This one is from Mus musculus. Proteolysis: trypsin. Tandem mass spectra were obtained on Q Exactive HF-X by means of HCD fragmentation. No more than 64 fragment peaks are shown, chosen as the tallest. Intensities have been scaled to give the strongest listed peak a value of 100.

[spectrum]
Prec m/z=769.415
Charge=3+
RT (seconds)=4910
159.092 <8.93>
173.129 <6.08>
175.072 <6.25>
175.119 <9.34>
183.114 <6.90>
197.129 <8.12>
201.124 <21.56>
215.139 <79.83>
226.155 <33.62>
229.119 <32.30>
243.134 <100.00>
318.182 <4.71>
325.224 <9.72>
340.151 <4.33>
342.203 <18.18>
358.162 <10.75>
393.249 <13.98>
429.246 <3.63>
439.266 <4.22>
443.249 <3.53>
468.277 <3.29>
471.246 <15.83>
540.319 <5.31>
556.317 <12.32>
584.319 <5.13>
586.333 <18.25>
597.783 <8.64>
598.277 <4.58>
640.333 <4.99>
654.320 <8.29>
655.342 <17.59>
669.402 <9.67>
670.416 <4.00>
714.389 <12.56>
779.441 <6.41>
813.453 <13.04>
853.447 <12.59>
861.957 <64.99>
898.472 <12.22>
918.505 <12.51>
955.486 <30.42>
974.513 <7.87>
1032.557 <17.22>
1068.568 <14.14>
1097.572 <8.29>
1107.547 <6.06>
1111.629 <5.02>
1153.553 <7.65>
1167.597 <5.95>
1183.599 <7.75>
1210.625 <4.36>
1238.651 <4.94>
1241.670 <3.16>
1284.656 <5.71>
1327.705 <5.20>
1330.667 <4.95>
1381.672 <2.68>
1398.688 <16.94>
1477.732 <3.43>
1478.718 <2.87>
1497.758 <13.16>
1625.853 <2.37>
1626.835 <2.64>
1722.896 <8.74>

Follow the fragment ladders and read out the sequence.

The precursor appears at m/z 769.415 with charge 3+; its neutral mass is 2305.223 Da.

Reading from the C-terminal end, the y series starts at water plus a proton (19.018):
y(n) 393.249: +374.231 = a stretch of undetermined residues
y(n) 556.317: +163.068 = Y
y(n) 669.402: +113.085 = L/I
y(n) 898.472: +229.070 = possibly D + N
y(n) 955.486: +57.014 = G
y(n) 1068.568: +113.082 = L/I
y(n) 1183.599: +115.031 = D
y(n) 1284.656: +101.057 = T
y(n) 1398.688: +114.032 = N
y(n) 1497.758: +99.070 = V
y(n) 1625.853: +128.095 = K
y(n) 1722.896: +97.043 = P
Going from the last y ion to the whole peptide (MH+): 583.33 = a stretch of undetermined residues

The b series is read from the N-terminus and starts from a proton (1.007):
b2 243.134: +242.127 = possibly E + L/I, or K + N
b3 342.203: +99.069 = V
b4 471.246: +129.043 = E
b(n) 1238.651: +767.405 = a stretch of undetermined residues

Joining the ladders at b 471.246 and y 1722.896: 113.10 = L/I

Together the steps give {242.127}VELPKVNTDLG{229.070}LY{374.231}, with each open stretch written as its mass. I and L are not distinguished.

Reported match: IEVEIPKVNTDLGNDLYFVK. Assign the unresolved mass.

- IE: calculated 242.127, observed 242.127
- ND: calculated 229.070, observed 229.070
- FVK: calculated 374.232, observed 374.231
The whole peptide comes to 2305.221 Da, against 2305.223 measured.

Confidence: 0.99
Annotation:
393.249 y3
197.129 y3++
556.317 y4
669.402 y5
898.472 y7
955.486 y8
1068.568 y9
1183.599 y10
1284.656 y11
1398.688 y12
1497.758 y13
1625.853 y14
1722.896 y15
861.957 y15++
918.505 y16++
1032.557 y18++
243.134 b2
342.203 b3
471.246 b4
1238.651 b11
1381.672 y12-NH3
853.447 y15-NH3++
974.513 y17-NH3++
215.139 a2
443.249 a4
201.124 int. EV-CO
226.155 int. PK
229.119 int. EV
325.224 int. PKV
340.151 int. EVE-H2O
358.162 int. EVE
439.266 int. PKVN
655.342 int. PKVNTD